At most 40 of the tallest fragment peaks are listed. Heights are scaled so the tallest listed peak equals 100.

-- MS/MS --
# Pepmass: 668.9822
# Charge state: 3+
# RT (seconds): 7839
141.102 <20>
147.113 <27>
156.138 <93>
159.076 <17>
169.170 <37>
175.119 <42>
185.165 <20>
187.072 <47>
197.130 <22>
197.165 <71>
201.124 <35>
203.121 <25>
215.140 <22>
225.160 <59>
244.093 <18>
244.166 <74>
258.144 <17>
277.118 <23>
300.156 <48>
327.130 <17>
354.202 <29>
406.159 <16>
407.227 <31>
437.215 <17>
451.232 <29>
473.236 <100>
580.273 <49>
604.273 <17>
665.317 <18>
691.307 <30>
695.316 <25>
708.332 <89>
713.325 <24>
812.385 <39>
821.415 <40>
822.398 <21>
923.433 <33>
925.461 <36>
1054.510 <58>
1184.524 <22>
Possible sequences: {"EVAHFEIDNELQEFER": "99%"}
PTMs: none; Elemental formula: C88H129N23O31; Calculated mass: 2003.9225 Da; Share of listed intensity explained: 34%; Cleavages seen: 8 of 15; From protein: Alpha,alpha-trehalose-phosphate synthase [UDP-forming] 2 (tps-2, O45380); Position in protein: 866-881; Stretches of unproven order: E1-A3, F5-E6, I7-E10, F14-E15
Assigned peaks:
mz,ion
175.119,y1
201.124,a2
300.156,b3
406.159,internal-EFE
437.215,b4
451.232,y3
580.273,y4
691.307,y5-NH3
695.316,b6-H2O
708.332,y5
713.325,b6
821.415,y6
923.433,b8-H2O
1184.524,b10

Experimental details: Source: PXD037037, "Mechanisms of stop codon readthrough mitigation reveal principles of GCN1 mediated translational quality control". The study covers Caenorhabditis elegans and Homo sapiens. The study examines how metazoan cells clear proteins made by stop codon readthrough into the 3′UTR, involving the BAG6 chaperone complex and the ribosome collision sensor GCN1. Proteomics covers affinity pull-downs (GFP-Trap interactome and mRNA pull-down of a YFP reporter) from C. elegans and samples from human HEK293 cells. The digestion used trypsin. Data were collected with HCD fragmentation on Q Exactive HF.